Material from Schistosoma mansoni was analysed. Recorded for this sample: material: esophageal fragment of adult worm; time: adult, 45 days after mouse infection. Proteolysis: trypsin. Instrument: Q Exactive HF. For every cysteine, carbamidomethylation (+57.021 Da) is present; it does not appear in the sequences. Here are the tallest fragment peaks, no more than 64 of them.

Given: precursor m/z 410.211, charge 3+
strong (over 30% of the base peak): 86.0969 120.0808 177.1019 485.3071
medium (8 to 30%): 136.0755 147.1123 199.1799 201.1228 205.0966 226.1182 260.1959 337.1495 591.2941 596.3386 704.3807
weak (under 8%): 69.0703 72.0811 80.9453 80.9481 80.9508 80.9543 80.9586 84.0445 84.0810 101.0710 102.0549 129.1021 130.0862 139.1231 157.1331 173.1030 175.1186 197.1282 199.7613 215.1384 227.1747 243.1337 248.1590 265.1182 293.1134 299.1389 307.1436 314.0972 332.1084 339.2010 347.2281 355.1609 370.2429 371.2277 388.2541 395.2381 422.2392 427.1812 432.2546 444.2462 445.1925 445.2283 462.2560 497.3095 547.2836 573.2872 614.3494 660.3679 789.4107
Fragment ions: {"y1": 175.1186, "y3": 432.2546, "y4": 547.2836, "y5": 660.3679, "y6": 789.4107, "imm(E-H2O)": 84.0445, "imm(K-NH3)": 84.0810, "imm(L/I)": 86.0969, "imm(E)": 102.0549, "imm(Y)": 136.0755}
Interpretation: IYYELDKER
Estimated probability: 80%
Lower-ranked matches: none
Observed mass: 1227.611 Da